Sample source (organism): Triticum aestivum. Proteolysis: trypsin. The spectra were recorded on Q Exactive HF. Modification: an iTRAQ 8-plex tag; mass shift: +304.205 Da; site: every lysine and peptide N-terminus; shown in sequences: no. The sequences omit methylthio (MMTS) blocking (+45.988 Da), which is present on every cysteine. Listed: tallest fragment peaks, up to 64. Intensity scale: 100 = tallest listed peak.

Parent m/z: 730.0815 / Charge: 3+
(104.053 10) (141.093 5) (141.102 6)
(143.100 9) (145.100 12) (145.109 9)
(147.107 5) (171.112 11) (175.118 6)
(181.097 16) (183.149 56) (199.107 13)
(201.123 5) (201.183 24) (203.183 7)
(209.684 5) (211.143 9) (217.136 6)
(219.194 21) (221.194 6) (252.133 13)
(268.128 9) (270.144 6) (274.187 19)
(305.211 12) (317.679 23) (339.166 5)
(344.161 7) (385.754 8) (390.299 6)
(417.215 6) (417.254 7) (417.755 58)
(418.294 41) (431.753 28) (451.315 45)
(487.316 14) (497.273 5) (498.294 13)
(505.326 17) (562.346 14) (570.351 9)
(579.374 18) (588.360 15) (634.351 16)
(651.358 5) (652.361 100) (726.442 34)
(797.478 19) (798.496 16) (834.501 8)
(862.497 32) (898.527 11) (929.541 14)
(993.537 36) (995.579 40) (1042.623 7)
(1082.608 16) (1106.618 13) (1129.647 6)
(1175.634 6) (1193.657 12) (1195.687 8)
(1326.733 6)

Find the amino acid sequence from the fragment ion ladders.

The precursor ion (m/z 730.0815, charge 3+) has a neutral mass of 2187.223 Da.

y ions read from the C-terminal end; the starting point is water plus a proton (19.018):
y1 451.315: +432.297 = K(+304.21)
y2 579.374: +128.059 = Q
y3 726.442: +147.068 = F
y4 797.478: +71.036 = A
y5 898.527: +101.049 = T
y6 995.579: +97.052 = P
y7 1082.608: +87.029 = S
y8 1195.687: +113.079 = L/I
y9 1326.733: +131.046 = M
Difference between MH+ and the last y ion: 861.50 = residues not identified by this step

b series from the N-terminal end, starting value H+ (1.007):
b1 418.294: +417.287 = L/I with the terminal +304.21
b2 505.326: +87.032 = S
b3 652.361: +147.035 = M(+15.99)
b5 862.497: +210.136 = tentatively L/I + P, order unknown
b6 993.537: +131.040 = M
b7 1106.618: +113.081 = L/I
b8 1193.657: +87.039 = S

Partial sequence: LSM[Oxidation]{210.136}MLSPTAFQK. Mass does not tell L from I, so L stands for either.

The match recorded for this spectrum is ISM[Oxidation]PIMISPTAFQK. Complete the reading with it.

210.136 Da is PI, whose residues add up to 210.137.
The whole peptide comes to 2187.226 Da, against 2187.223 measured.

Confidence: 99%
Peaks accounted for: y1 = 451.315; y2 = 579.374; y3 = 726.442; y4 = 797.478; y5 = 898.527; y6 = 995.579; y6++ = 498.294; y7 = 1082.608; y8 = 1195.687; y9 = 1326.733; b1 = 418.294; b2 = 505.326; b3 = 652.361; b5 = 862.497; b6 = 993.537; b7 = 1106.618; b8 = 1193.657; y2-NH3 = 562.346; b2-H2O = 487.316; b3-CH4SO = 588.360; b3-H2O = 634.351; b5-CH4SO = 798.496; b6-CH4SO = 929.541; b7-CH4SO = 1042.623; b8-CH4SO = 1129.647; b8-H2O = 1175.634; a1 = 390.299; a5 = 834.501; int PT-CO = 171.112; int PT-H2O = 181.097; int PI-CO = 183.149; int PT = 199.107; int IS = 201.123; int PI = 211.143; int PTA-H2O = 252.133; int PTA = 270.144; int PTAF = 417.215; imm(M) = 104.053; intact tag = 305.211